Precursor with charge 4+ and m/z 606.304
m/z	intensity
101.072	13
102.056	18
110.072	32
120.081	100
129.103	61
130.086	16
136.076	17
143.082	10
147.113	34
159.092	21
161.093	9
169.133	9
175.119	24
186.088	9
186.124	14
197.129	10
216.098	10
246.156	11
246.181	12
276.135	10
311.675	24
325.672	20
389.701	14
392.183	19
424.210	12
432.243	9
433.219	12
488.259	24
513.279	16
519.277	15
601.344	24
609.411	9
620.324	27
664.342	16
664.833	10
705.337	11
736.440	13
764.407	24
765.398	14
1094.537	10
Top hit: KGKPVVIC(+57.02)NESDAEFQTSDAVK (0.90)
Modifications: carbamidomethylation on C8; Share of listed intensity explained: 45%; Cleavages seen: 8 of 21; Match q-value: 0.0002; Source protein: glutamine--fructose-6-phosphate transaminase (isomerizing) (gfa1, Q7S0B7); Residues: 632-653; Measured neutral mass: 2421.187 Da; Residues the ladder does not order: K1-G2, K3-V6, I7-D12, A13-Q16, D19-A20
Fragment annotation:
147.11,y1 +K
246.18,y2 +V
432.24,y4 +DA
519.28,y5 +S
620.32,y6 +T
186.12,b2 +KG
609.41,b6
664.34,b12²⁺
129.10,y1-H2O
130.09,y1-NH3
101.07,immonium Q
102.06,immonium E
120.08,immonium F

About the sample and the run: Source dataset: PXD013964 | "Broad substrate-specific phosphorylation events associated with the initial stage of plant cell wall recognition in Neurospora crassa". The analysed material came from Neurospora crassa. Recorded for this sample: strain: FGSC 2489; genotype: wild type; medium: Vogel's salts, pre-grown on 2% sucrose; treatment: D-galacturonic acid + L-rhamnose; dose: 1 mM each; time: 2 minute. The digest was prepared with trypsin. The instrument was Q Exactive.